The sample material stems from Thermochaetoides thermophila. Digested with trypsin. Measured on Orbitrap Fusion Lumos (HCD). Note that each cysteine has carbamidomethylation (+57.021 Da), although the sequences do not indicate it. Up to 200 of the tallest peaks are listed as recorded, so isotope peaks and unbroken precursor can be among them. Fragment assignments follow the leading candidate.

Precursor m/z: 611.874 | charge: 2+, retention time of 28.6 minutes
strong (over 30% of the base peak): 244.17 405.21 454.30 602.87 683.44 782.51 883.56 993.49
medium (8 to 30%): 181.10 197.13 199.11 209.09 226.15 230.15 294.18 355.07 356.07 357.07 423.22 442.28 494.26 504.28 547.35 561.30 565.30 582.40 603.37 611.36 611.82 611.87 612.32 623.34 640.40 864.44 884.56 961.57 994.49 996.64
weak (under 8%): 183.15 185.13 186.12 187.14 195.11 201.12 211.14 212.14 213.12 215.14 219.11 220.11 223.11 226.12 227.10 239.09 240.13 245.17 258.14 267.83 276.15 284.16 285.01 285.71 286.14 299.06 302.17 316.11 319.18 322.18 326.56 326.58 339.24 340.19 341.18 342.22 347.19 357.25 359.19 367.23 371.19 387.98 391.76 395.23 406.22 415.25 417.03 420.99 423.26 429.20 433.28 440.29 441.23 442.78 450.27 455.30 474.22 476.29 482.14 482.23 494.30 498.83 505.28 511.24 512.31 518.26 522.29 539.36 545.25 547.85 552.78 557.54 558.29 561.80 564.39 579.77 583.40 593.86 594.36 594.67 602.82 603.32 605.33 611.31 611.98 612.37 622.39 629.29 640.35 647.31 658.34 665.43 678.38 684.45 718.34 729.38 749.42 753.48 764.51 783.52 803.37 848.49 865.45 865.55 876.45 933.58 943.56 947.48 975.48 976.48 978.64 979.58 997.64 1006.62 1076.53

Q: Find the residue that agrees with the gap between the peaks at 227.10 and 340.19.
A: The two peaks differ by 113.09; this matches leucine or isoleucine (L/I), residue mass 113.08.

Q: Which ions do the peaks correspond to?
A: 244.17 [y2]; 357.25 [y3]; 454.30 [y4]; 582.40 [y5]; 683.44 [y6]; 342.22 [y6++]; 782.51 [y7]; 391.76 [y7++]; 883.56 [y8]; 442.28 [y8++]; 996.64 [y9]; 498.83 [y9++]; 547.35 [y10++]; 227.10 [b2]; 340.19 [b3]; 441.23 [b4]; 979.58 [b9]; 226.15 [y2-H2O]; 339.24 [y3-H2O]; 665.43 [y6-H2O]; 764.51 [y7-H2O]; 865.55 [y8-H2O]; 433.28 [y8-H2O++]; 978.64 [y9-H2O]; 209.09 [b2-H2O]; 322.18 [b3-H2O]; 423.22 [b4-H2O]; 522.29 [b5-H2O]; 623.34 [b6-H2O]; 848.49 [b8-H2O]; 961.57 [b9-H2O]; 199.11 [a2]; 602.87 [precursor-H2O++]; 611.87 [precursor++]; 183.15 [int. PI-CO]; 187.14 [int. IT-CO]; 197.13 [int. IT-H2O]; 201.12 [int. TV]; 211.14 [int. PI]; 215.14 [int. IT]; 284.16 [int. TVT-H2O]; 302.17 [int. TVT]; 415.25 [int. ITVT]; 440.29 [int. TKPL]; 512.31 [int. PITVT]; 640.40 [int. PITVTK]; 245.17 [y2 iso1]; 442.78 [y8++ iso1]; 455.30 [y4 iso1]; 547.85 [y10++ iso1]; 583.40 [y5 iso1]; 603.37 [precursor-H2O++ iso1]; 612.37 [precursor++ iso1]; 684.45 [y6 iso1]; 783.52 [y7 iso1]; 884.56 [y8 iso1]; 997.64 [y9 iso1]

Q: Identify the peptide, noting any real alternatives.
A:
  EPITVTKPLPK (high)
Probably mixed in: TKEDAIAFAEK [z=2] - 230.15 [b2]; 276.15 [y2]; 347.19 [y3]; 359.19 [b3]; 474.22 [b4]; 494.26 [y4]; 545.25 [b5]; 565.30 [y5]; 658.34 [b6]; 678.38 [y6]; 729.38 [b7]; 749.42 [y7]; 864.44 [y8]; 876.45 [b8]; 947.48 [b9]; 993.49 [y9]; 1076.53 [b10]